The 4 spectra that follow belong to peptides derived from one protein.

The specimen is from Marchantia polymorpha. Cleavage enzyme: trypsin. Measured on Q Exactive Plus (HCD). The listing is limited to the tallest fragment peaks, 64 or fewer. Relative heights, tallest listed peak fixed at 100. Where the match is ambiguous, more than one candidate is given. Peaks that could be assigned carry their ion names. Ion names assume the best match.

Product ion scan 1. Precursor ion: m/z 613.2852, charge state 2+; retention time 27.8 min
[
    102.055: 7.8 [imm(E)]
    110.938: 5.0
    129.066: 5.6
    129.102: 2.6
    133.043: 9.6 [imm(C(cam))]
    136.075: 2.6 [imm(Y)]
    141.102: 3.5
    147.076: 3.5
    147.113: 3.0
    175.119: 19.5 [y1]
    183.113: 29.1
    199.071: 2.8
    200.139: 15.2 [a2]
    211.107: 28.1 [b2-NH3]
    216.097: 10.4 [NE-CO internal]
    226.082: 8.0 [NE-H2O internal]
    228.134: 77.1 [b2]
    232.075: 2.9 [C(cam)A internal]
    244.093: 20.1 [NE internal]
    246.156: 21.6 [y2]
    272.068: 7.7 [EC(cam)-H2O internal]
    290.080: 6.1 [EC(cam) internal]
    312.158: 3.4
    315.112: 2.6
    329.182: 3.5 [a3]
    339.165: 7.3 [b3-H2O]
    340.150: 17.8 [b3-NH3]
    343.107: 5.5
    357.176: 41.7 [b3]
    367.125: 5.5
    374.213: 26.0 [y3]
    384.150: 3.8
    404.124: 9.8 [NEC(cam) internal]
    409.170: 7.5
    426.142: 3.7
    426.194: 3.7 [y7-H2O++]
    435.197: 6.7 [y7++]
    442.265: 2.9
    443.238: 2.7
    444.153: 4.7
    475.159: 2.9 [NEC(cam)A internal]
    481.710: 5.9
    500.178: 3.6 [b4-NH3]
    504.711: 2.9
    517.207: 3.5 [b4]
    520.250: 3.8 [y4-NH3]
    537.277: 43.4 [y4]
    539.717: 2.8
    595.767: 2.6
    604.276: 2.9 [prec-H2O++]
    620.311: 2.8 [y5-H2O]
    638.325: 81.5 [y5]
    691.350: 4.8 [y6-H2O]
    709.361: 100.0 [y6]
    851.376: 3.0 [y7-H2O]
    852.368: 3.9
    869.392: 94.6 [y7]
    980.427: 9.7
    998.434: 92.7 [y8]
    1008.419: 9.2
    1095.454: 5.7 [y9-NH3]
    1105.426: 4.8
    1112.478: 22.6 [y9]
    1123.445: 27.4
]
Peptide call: LNEC(cam)ATYQAR
Chance of being right: 0.99

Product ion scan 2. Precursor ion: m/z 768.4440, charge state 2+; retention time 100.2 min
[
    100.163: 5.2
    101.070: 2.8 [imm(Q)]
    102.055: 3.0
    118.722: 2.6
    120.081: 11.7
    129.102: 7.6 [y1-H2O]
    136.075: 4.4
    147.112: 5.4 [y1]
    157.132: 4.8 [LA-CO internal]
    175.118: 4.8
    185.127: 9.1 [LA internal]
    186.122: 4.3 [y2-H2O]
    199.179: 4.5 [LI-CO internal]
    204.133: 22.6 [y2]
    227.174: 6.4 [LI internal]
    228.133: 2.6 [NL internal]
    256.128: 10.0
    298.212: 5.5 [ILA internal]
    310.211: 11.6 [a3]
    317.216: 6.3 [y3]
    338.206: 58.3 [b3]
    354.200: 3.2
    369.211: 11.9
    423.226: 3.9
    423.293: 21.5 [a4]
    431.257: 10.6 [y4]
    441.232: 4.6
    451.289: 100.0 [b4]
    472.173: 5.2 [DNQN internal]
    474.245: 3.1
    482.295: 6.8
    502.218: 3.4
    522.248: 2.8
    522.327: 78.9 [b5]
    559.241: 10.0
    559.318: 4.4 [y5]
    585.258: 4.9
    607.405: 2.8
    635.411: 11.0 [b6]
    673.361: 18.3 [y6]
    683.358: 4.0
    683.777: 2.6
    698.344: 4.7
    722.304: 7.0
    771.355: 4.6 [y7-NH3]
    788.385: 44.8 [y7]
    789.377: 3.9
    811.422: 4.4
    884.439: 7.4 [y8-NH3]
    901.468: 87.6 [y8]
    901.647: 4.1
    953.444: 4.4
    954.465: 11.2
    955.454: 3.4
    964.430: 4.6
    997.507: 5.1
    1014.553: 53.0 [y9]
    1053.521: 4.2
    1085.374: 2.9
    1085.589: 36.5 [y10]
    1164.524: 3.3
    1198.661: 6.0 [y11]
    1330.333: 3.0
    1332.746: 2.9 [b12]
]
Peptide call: (pyro)-QLILAILDNQNLGK
Chance of being right: 0.99

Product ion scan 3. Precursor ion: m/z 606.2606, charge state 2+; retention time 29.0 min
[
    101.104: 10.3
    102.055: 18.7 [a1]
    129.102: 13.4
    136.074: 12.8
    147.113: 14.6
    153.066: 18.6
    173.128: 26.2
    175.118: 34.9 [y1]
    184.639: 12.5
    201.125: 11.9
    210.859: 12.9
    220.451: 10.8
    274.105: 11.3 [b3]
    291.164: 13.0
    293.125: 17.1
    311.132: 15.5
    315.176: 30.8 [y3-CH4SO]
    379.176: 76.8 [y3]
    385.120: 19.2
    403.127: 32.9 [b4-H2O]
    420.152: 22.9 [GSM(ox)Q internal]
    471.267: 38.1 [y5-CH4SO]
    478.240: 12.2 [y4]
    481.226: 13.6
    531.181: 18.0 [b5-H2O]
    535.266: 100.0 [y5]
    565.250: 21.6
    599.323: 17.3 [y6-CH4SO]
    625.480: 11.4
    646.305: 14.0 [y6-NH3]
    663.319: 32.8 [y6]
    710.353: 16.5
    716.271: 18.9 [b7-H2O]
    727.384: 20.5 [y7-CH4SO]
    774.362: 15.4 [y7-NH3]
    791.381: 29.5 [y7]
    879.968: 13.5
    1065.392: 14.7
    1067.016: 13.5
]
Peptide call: EGSM(ox)QQGVGM(ox)R
Chance of being right: 0.99

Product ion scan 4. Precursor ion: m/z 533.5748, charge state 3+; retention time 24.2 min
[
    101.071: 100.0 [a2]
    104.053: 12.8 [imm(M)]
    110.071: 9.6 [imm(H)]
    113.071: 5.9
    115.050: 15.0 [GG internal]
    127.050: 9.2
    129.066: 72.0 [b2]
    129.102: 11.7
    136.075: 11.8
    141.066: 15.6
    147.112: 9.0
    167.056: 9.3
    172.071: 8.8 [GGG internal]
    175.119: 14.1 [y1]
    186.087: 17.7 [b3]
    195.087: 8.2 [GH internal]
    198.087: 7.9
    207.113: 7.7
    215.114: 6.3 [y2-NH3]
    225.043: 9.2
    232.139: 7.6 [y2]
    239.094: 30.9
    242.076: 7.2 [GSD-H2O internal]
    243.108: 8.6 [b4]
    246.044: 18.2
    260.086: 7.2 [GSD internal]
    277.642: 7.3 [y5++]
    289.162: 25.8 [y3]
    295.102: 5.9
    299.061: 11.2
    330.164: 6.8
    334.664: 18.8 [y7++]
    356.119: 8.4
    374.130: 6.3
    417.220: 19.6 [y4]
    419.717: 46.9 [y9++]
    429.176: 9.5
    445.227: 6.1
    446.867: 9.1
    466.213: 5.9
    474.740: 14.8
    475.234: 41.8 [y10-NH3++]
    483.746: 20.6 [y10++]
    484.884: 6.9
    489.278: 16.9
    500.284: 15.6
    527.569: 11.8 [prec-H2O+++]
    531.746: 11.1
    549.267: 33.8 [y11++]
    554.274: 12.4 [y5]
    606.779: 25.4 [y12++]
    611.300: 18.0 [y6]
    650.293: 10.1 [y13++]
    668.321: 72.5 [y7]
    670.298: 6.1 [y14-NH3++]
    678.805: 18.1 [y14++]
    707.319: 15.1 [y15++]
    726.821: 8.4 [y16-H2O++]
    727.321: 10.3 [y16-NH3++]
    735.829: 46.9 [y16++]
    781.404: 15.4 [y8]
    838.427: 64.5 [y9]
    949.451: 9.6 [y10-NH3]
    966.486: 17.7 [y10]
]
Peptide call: GAGGGSDMQGLGGHQGGR
Chance of being right: 0.99

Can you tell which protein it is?
SS18 N-terminal domain-containing protein (AXG93_4118s1100, A0A176W0V8).

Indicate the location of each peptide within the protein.
QLILAILDNQNLGK (27-40), LNECATYQAR (41-50), EGSMQQGVGMR (178-188), GAGGGSDMQGLGGHQGGR (189-206).

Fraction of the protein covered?
53 of the 235 residues, or 23%.